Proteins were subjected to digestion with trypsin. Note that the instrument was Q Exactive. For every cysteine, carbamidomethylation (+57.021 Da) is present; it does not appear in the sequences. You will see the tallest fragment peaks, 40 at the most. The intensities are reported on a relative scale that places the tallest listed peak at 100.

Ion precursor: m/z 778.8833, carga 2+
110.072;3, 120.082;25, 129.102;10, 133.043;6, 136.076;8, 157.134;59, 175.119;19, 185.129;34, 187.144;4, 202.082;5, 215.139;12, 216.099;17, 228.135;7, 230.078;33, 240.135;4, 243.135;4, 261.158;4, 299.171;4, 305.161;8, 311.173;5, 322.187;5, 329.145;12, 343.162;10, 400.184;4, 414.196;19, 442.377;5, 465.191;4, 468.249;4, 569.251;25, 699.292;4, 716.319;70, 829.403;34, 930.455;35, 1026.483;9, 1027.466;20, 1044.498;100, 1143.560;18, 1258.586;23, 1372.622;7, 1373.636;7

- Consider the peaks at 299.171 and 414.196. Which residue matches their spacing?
  Here the gap is 115.025, a match for aspartate (D) with its residue mass of 115.027.

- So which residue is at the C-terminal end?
  Arginine (R).

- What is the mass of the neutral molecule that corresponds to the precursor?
  It comes to 1555.752 Da, via (m/z − 1.00728) × 2.

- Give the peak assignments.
  175.119 (y1 +R); 322.187 (y2 +F); 569.251 (y4 +SC); 716.319 (y5 +F); 829.403 (y6 +I); 930.455 (y7 +T); 1044.498 (y8 +N); 1143.560 (y9 +V); 1258.586 (y10 +D); 1372.622 (y11 +N); 185.129 (b2 +AL); 299.171 (b3 +N); 414.196 (b4 +D); 305.161 (y2-NH3); 465.191 (y3-NH3); 699.292 (y5-NH3); 1026.483 (y8-H2O); 1027.466 (y8-NH3); 157.134 (a2); 187.144 (internal TI-CO); 202.082 (internal ND-CO); 215.139 (internal TI); 216.099 (internal NT); 228.135 (internal LN); 230.078 (internal ND); 261.158 (internal IF); 329.145 (internal NDV); 343.162 (internal LND); 120.082 (immonium F); 133.043 (immonium C(cam)); 1373.636 (y11 iso1)

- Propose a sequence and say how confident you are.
  1. ALNDVNTIFSCFR, very high, 99%

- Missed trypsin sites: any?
  No.

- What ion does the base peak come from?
  The peak at m/z 1044.498 comes from y8, that is, the last 8 residues (NTIFSCFR), charge 1+.

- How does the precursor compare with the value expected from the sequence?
  We calculate m/z 778.8799, so the error is +4.3 ppm.

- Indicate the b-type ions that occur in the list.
  b2, b3 and b4.